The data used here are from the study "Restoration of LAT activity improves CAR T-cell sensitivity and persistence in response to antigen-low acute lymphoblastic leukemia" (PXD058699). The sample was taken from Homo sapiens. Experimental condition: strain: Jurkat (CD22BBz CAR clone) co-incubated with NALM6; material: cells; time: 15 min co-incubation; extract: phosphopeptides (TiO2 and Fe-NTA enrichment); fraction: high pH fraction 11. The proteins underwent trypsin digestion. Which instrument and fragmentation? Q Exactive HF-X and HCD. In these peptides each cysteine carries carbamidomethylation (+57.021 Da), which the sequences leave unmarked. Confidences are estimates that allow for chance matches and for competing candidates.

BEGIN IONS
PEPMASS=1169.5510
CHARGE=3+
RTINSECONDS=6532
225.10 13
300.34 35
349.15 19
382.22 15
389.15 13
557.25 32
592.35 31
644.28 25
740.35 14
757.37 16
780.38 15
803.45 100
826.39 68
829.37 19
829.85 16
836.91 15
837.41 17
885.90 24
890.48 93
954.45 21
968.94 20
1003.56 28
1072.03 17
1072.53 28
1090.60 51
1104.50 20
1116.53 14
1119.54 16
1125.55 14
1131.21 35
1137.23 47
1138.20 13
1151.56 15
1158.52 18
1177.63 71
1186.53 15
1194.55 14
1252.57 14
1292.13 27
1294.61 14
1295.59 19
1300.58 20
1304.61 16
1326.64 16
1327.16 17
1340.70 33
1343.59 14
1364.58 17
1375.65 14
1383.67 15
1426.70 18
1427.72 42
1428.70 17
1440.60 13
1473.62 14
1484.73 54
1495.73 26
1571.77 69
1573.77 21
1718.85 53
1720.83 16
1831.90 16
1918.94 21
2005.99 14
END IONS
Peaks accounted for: internal-HS 225.10; b3 349.15; y3 382.22; b5 557.25; y5 592.35; b6 644.28; b7-NH3 740.35; b7 757.37; y7 803.45; b8-H3PO4 826.39; b15-H2O(2+) 829.37; b15-NH3(2+) 829.85; b16-H2O(2+) 885.90; y8 890.48; y9 1003.56; y20(2+) 1072.03; y20(2+)+i 1072.53; y10 1090.60; b21-H3PO4(2+) 1116.53; y11 1177.63; b23(2+) 1252.57; y24(2+) 1292.13; b24-NH3(2+) 1300.58; y25-H3PO4(2+) 1326.64; y12 1340.70; b25-H2O(2+) 1343.59; b12 1364.58; y25(2+) 1375.65; y27-H3PO4(2+) 1426.70; y13 1427.72; y14 1484.73; y15 1571.77; y16 1718.85; y17 1831.90; y18 1918.94; y19 2005.99
Hits:
  NSFAHSLS(ph)PTLEHSSLFSGSYSSLSPNPLNSR(+6), probability 98%
Modifications: phosphorylation on S8 and a heavy SILAC label on R32
Molecular formula: C143[13C]6H227N42O54P
Mass error: +1.9 ppm
Intensity explained: 68%
Protein match: Baculoviral IAP repeat-containing protein 2 (BIRC2, Q13490)
Protein's organism: Homo sapiens
Order taken from the database: N1-F3, A4-H5, P9-E12, P26-N27, P28-L29, N30-R32